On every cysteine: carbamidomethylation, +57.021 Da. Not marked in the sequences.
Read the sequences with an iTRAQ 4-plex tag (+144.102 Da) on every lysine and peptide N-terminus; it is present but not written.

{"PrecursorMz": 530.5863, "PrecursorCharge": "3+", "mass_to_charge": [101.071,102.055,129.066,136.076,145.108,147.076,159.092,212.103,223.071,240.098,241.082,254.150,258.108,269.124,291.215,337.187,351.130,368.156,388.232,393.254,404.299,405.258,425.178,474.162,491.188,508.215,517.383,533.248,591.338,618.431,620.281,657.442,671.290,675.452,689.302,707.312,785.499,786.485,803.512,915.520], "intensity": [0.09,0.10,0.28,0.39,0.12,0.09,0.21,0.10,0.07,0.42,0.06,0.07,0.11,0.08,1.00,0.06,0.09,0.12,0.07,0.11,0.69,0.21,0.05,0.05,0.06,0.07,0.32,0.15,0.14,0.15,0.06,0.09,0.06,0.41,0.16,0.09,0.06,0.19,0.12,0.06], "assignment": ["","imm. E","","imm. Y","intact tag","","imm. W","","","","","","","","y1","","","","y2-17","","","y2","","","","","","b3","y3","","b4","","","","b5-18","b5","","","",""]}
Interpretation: WSDSSYEWNK 0.99
Formula: C67[13C]6H100N16[15N]2O22 | Monoisotopic mass: 1588.7402 Da | Precursor error: -1.9 ppm | Matched intensity: 40% | Bond coverage: 6 of 9 | Measured neutral mass: 1588.737 Da | Cleavage: one end was not made by the enzyme | Order not shown by the fragments: W1-D3, Y6-E7

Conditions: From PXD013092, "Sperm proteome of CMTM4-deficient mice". Taxon: Mus musculus. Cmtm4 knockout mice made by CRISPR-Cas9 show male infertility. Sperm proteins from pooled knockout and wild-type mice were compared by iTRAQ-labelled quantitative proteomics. Conditions of this sample: material: sperm; itraq mix: Cmtm4 knockout and wild type. Protease for the digest: trypsin. Acquisition was done on Q Exactive.